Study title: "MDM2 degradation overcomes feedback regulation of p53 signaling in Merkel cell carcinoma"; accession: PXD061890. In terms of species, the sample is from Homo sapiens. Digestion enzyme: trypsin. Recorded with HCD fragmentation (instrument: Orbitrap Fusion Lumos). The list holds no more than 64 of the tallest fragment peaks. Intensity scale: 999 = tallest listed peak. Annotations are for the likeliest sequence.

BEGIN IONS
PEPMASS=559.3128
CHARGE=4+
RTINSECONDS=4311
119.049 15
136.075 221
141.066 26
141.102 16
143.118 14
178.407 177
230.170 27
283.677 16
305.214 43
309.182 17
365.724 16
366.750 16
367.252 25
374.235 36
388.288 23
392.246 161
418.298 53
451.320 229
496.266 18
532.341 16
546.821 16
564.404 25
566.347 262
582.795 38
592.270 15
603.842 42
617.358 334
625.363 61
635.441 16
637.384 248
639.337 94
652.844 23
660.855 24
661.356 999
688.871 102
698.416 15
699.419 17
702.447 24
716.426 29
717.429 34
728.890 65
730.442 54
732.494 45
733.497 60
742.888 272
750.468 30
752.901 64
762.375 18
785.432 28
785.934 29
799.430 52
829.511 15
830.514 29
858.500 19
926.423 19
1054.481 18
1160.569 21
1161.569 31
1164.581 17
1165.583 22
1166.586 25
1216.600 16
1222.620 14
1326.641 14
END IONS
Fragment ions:
617.358	b4
566.347	y2
637.384	y3
451.320	y1
136.075	immonium Y
392.246	b1
688.871	y9++
639.337	y8++
752.901	y10++
730.442	b5
305.214	intact tag
582.795	y7++
750.468	y4
1166.586	y7 M+2
702.447	a5
1165.583	y7 M+1
858.500	b6
1164.581	y7
532.341	a3
283.677	y2++
Potential peptides:
1. (+304.21)-SPAGLQVLNDYLADK(+304.21) + a sodium ion in place of a proton (+21.982 Da) (site open) - 90%
Organism: Homo sapiens